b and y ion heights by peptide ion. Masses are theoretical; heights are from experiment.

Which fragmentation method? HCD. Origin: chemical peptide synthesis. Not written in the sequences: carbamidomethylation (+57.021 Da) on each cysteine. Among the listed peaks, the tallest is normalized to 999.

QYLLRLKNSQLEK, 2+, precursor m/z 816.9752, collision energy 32
147.113;777 [y1]
276.155;888 [y2]
292.129;888 [b2]
389.239;999 [y3]
405.213;666 [b3]
558.830;333 [b9++]
604.330;555 [y5]
622.859;222 [b10++]
671.414;222 [y11++]
674.398;444 [b5]
679.401;333 [b11++]
718.373;555 [y6]
743.922;555 [b12++]
787.482;555 [b6]
846.468;333 [y7]
915.577;666 [b7]
959.552;222 [y8]
1029.620;333 [b8]
1115.653;333 [y9]
1116.652;333 [b9]
1228.737;555 [y10]
1244.711;777 [b10]
1341.821;444 [y11]
1357.795;555 [b11]
1486.838;333 [b12]
1504.885;222 [y12]

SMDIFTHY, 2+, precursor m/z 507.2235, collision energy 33
182.081;90 [y1]
219.080;350 [b2]
319.140;999 [y2]
334.107;470 [b3]
420.188;380 [y3]
447.191;10 [b4]
567.256;410 [y4]
680.340;240 [y5]
795.367;759 [y6]
926.408;20 [y7]

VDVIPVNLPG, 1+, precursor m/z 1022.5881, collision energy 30
173.092;390 [y2]
215.103;170 [b2]
286.176;120 [y3]
314.171;999 [b3]
400.219;50 [y4]
427.255;170 [b4]
524.308;120 [b5]
596.340;380 [y6]
623.376;50 [b6]
709.424;120 [y7]
737.419;370 [b7]
850.503;340 [b8]

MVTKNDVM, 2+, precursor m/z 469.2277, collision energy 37
150.058;999 [y1]
231.116;420 [b2]
249.127;90 [y2]
332.164;110 [b3]
364.154;70 [y3]
574.302;70 [b5]
606.292;150 [y5]
689.329;569 [b6]
707.339;230 [y6]
788.397;30 [b7]
806.408;60 [y7]

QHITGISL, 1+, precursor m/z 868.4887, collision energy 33
219.134;57 [y2]
266.125;840 [b2]
379.209;999 [b3]
480.257;79 [b4]
490.287;45 [y5]
537.278;261 [b5]
603.371;45 [y6]
650.362;363 [b6]
737.394;102 [b7]
740.430;68 [y7]

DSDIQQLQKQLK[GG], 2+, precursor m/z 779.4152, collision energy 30
203.066;70 [b2]
261.156;999 [y1]
318.093;879 [b3]
374.240;390 [y2]
431.177;350 [b4]
500.301;20 [y7++]
502.298;90 [y3]
528.770;20 [b9++]
559.236;160 [b5]
564.330;50 [y8++]
592.799;30 [b10++]
620.872;50 [y9++]
630.393;430 [y4]
649.341;20 [b11++]
678.386;30 [y10++]
687.294;240 [b6]
721.902;20 [y11++]
758.452;270 [y5]
800.378;200 [b7]
871.536;360 [y6]
928.437;80 [b8]
999.595;230 [y7]
1056.532;40 [b9]
1127.653;200 [y8]
1184.591;180 [b10]
1240.737;20 [y9]
1297.675;220 [b11]

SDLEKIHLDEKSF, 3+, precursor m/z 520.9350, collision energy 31
166.086;340 [y1]
203.066;590 [b2]
253.118;386 [y2]
316.150;159 [b3]
369.687;45 [y6++]
381.213;91 [y3]
412.219;159 [b7++]
438.217;114 [y7++]
445.193;91 [b4]
468.761;45 [b8++]
494.759;91 [y8++]
510.256;204 [y4]
526.275;114 [b9++]
558.806;363 [y9++]
573.288;114 [b5]
590.796;68 [b10++]
623.327;863 [y10++]
625.283;250 [y5]
654.843;250 [b11++]
679.869;999 [y11++]
686.372;114 [b6]
698.359;182 [b12++]
737.383;295 [y12++]
738.367;272 [y6]
823.431;136 [b7]
875.426;182 [y7]
988.510;45 [y8]
1116.605;23 [y9]
1180.584;45 [b10]

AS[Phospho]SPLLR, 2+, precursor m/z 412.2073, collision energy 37
175.119;480 [y1]
239.043;20 [b2]
249.674;669 [y4++]
288.203;340 [y2]
401.287;529 [y3]
498.340;999 [y4]
585.372;150 [y5]